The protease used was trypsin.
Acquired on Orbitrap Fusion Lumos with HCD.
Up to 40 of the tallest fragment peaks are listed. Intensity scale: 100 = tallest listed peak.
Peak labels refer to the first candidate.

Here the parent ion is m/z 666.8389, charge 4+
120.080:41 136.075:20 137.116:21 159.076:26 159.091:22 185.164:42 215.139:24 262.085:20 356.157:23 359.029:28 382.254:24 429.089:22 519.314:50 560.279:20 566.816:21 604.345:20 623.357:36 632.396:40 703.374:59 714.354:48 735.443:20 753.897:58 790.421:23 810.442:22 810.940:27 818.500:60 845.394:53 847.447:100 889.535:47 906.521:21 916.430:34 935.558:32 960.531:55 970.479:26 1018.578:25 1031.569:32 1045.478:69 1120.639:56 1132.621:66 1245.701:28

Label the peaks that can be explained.
ion	m/z
y3	382.254
y4	519.314
y5	632.396
y7	818.500
y8	889.535
y9	1018.578
y10	1132.621
y10^2+	566.816
y11	1245.701
y11^2+	623.357
y12^2+	703.374
y13^2+	753.897
y14^2+	810.442
b6	714.354
b7	845.394
b8	916.430
b9	1045.478
y1-18	137.116
int(AS)	159.076
int(LT)	215.139
int(TC(cam))	262.085
imm F	120.080
y14^2+ isotope	810.940

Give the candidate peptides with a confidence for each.
FSK(+8)VEDMAELTC(cam)LNEASVLHNLK(+8)
Confidence: 99%

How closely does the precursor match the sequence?
-0.2 ppm, based on a calculated m/z of 666.8390.

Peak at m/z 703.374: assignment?
m/z: 703.374 | Ion: y12^2+ | Description: the last 12 residues (CLNEASVLHNLK), charge 2+